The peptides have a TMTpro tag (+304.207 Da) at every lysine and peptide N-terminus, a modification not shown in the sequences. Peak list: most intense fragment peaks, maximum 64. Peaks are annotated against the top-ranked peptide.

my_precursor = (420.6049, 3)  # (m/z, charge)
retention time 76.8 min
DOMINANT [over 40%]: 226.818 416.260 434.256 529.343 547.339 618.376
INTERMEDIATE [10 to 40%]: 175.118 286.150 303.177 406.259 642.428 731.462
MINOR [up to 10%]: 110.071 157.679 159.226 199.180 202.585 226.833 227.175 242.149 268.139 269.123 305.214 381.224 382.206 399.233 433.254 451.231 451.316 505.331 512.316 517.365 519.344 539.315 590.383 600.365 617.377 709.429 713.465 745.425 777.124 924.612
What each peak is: {"y1": 175.118, "y2": 303.177, "y3": 416.260, "y4": 529.343, "y5": 642.428, "y6": 713.465, "b1": 434.256, "b2": 547.339, "b3": 618.376, "b4": 731.462, "y2-17": 286.150, "y3-17": 399.233, "y4-17": 512.316, "b3-18": 600.365, "a1": 406.259, "a2": 519.344, "a3": 590.383, "int LI-28": 199.180, "int LI": 227.175, "int LQ": 242.149, "intact tag": 305.214}
First choice: EIALILQR [0.50]; alternatively EIAIILQR [0.50]
Measured neutral mass: 1258.793 Da

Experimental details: For digestion, trypsin was used. MS used: Orbitrap Fusion Lumos.